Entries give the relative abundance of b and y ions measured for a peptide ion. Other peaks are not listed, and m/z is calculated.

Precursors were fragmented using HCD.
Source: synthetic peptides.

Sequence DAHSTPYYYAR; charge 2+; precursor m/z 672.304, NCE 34
[175.119, 21] "y1",[187.071, 2] "b2",[246.156, 4] "y2",[324.130, 50] "b3",[409.219, 5] "y3",[411.162, 15] "b4",[416.703, 1] "y6²⁺",[512.210, 5] "b5",[572.283, 7] "y4",[579.272, 14] "y9²⁺",
[614.791, 2] "y10²⁺",[735.346, 4] "y5",[772.326, 2] "b7",[832.399, 96] "y6",[933.446, 39] "y7",[935.389, 1] "b8",[1020.479, 100] "y8",[1157.537, 5] "y9"

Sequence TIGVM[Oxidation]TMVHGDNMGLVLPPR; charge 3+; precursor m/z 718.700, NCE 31
[175.119, 78] "y1",[185.116, 12] "y3²⁺",[215.139, 100] "b2",[272.160, 59] "b3",[369.224, 65] "y3",[371.229, 9] "b4",[482.309, 28] "y4",[556.300, 13] "y10²⁺",[581.377, 14] "y5",[584.811, 2] "y11²⁺",
[653.340, 13] "y12²⁺",[694.461, 1] "y6",[751.482, 12] "y7",[787.362, 3] "b15²⁺",[882.523, 2] "y8",[892.436, 23] "y16²⁺",[893.438, 8] "b17²⁺",[941.965, 6] "b18²⁺",[941.970, 6] "y17²⁺",[970.481, 24] "y18²⁺",
[1027.023, 1] "y19²⁺",[1111.593, 10] "y10",[1168.614, 25] "y11",[1305.673, 22] "y12",[1404.742, 3] "y13",[1573.717, 1] "b15"

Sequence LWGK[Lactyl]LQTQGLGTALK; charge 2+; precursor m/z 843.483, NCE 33
[147.113, 47] "y1",[260.197, 24] "y2",[300.171, 83] "b2",[331.234, 20] "y3",[357.192, 19] "b3",[432.282, 21] "y4",[489.303, 61] "y5",[514.282, 4] "b8²⁺",[557.308, 50] "b4",[602.387, 18] "y6",
[659.409, 78] "y7",[670.392, 12] "b5",[770.430, 25] "b14²⁺",[786.941, 6] "y14²⁺",[787.467, 28] "y8",[798.451, 5] "b6",[888.515, 95] "y9",[899.499, 4] "b7",[1016.573, 74] "y10",[1084.579, 4] "b9",
[1129.658, 96] "y11",[1197.663, 5] "b10",[1329.774, 12] "y12",[1386.795, 100] "y13"

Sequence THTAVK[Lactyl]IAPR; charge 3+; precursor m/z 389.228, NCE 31
[175.119, 100] "y1",[239.114, 1] "b2",[272.172, 3] "y2",[328.708, 2] "y5²⁺",[340.162, 1] "b3",[343.209, 5] "y3",[355.695, 1] "b6²⁺",[411.199, 1] "b4",[456.293, 8] "y4",[510.267, 3] "b5",
[656.409, 1] "y5",[710.383, 1] "b6"

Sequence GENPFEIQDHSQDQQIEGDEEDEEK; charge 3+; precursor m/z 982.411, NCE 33
[147.113, 12] "y1",[187.071, 42] "b2",[276.155, 19] "y2",[301.114, 19] "b3",[405.198, 19] "y3",[520.225, 31] "y4",[649.268, 20] "y5",[778.310, 32] "y6",[787.362, 9] "b7",[950.359, 82] "y8",
[1079.401, 100] "y9",[1136.478, 14] "y19²⁺",[1192.485, 66] "y10",[1200.999, 10] "y20²⁺",[1320.544, 10] "y11",[1323.060, 21] "y22²⁺"

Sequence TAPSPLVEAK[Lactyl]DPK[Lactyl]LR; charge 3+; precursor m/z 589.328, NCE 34
[173.092, 7] "b2",[175.119, 100] "y1",[270.145, 11] "b3",[288.203, 21] "y2",[357.177, 7] "b4",[454.230, 43] "b5",[666.382, 8] "b7",[795.425, 8] "b8"

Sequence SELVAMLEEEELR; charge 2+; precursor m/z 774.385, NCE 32
[175.119, 70] "y1",[217.082, 72] "b2",[288.203, 30] "y2",[330.166, 100] "b3",[417.246, 8] "y3",[429.234, 12] "b4",[500.271, 6] "b5",[546.288, 13] "y4",[609.805, 9] "y10²⁺",[631.312, 12] "b6",
[666.347, 2] "y11²⁺",[675.331, 19] "y5",[804.373, 38] "y6",[917.457, 39] "y7",[1002.481, 15] "b9",[1048.498, 54] "y8",[1119.535, 97] "y9",[1218.604, 31] "y10",[1260.566, 1] "b11",[1331.688, 12] "y11"

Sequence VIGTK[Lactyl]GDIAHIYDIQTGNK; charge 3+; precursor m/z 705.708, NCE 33
[131.081, 7] "y2²⁺",[147.113, 38] "y1",[213.160, 50] "b2",[261.156, 20] "y2",[270.181, 11] "b3",[286.176, 4] "b5²⁺",[318.177, 27] "y3",[371.229, 7] "b4",[419.225, 36] "y4",[547.283, 17] "y5",
[594.804, 25] "y10²⁺",[660.367, 35] "y6",[686.865, 6] "y12²⁺",[744.378, 6] "y13²⁺",[772.889, 39] "y14²⁺",[775.394, 20] "y7",[872.947, 33] "y15²⁺",[923.471, 16] "y16²⁺",[938.458, 75] "y8",[951.981, 100] "y17²⁺",
[1008.523, 7] "y18²⁺",[1051.542, 39] "y9",[1188.601, 38] "y10",[1259.638, 30] "y11",[1372.722, 8] "y12",[1544.770, 10] "y14"

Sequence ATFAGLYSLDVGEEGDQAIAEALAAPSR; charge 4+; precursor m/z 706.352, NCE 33
[173.092, 17] "b2",[175.119, 40] "y1",[320.160, 10] "b3",[359.204, 61] "y3",[430.241, 83] "y4",[501.278, 100] "y5",[561.303, 13] "b6",[614.362, 53] "y6",[685.399, 33] "y7",[814.442, 29] "y8",
[885.479, 68] "y9",[998.563, 21] "y10",[1039.510, 17] "b10",[1069.600, 17] "y11"

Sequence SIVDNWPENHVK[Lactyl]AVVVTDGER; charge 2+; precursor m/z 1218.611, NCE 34
[175.119, 28] "y1",[201.123, 23] "b2",[300.192, 10] "b3",[361.183, 100] "y3",[415.219, 11] "b4",[476.210, 8] "y4",[529.262, 11] "b5",[577.258, 30] "y5",[676.326, 27] "y6",[691.375, 5] "y12²⁺",
[715.341, 18] "b6",[748.397, 11] "y13²⁺",[775.394, 32] "y7",[861.444, 54] "y15²⁺",[874.463, 24] "y8",[945.500, 43] "y9",[954.484, 12] "y16²⁺",[1011.506, 4] "y17²⁺",[1069.019, 7] "y18²⁺",[1118.553, 5] "y19²⁺",
[1145.616, 77] "y10",[1192.538, 14] "b10",[1244.684, 44] "y11",[1291.607, 8] "b11",[1381.743, 27] "y12",[1491.723, 6] "b12",[1495.786, 16] "y13",[1562.760, 6] "b13",[1624.829, 8] "y14",[1661.828, 6] "b14",
[1721.882, 86] "y15",[1760.897, 3] "b15",[1907.961, 4] "y16"